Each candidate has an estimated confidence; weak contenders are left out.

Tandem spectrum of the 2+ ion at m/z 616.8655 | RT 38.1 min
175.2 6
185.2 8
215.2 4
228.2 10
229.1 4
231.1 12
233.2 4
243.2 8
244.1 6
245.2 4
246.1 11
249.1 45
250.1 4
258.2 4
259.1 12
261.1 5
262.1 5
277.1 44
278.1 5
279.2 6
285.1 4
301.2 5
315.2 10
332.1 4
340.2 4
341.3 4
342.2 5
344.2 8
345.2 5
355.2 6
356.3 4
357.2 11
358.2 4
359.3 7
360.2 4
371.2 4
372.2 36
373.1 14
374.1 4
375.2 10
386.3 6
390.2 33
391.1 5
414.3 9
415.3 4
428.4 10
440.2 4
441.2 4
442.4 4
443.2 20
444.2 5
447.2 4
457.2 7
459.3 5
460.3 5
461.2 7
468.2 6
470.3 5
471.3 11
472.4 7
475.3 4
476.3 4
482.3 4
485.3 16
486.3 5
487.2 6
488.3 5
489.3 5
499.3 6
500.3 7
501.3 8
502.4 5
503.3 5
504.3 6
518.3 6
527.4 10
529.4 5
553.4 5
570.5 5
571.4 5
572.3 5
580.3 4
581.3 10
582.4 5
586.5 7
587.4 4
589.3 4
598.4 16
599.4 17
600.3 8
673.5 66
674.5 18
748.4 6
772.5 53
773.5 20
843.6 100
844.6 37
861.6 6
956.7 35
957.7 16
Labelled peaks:
| m/z | ion |
|---|---|
| 246.1 | y2 |
| 359.3 | y3 |
| 472.4 | y4 |
| 586.5 | y5 |
| 673.5 | y6 |
| 772.5 | y7 |
| 843.6 | y8 |
| 956.7 | y9 |
| 277.1 | b2 |
| 390.2 | b3 |
| 461.2 | b4 |
| 228.2 | y2-H2O |
| 259.1 | b2-H2O |
| 372.2 | b3-H2O |
| 443.2 | b4-H2O |
| 249.1 | a2 |
| 391.1 | b3 isotope |
| 444.2 | b4-H2O isotope |
| 674.5 | y6 isotope |
| 773.5 | y7 isotope |
| 844.6 | y8 isotope |
| 957.7 | y9 isotope |
Suggested sequence: EFIAVSNLIVK
Estimated confidence: very high
Modifications: none
Chemical formula: C58H97N13O16
Monoisotopic mass: 1231.7176 Da
Error: -1.0 ppm
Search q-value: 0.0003
Neutral mass: 1231.716 Da
Residues the ladder does not order: E1-F2, V10-K11

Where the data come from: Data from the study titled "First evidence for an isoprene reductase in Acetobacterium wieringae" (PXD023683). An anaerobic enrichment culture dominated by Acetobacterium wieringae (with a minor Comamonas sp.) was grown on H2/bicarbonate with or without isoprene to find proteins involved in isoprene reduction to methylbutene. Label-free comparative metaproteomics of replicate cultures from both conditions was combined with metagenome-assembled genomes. Sample details: organism: enrichment culture (Acetobacterium wieringae and Comamonas sp.); material: cells; medium: H2/bicarbonate minimal medium; treatment: isoprene; time: 10 days. Cleavage enzyme: trypsin. Instrument used: Orbitrap Fusion Lumos. Fragmentation used: HCD. Fragment m/z values are accurate only to about 0.5.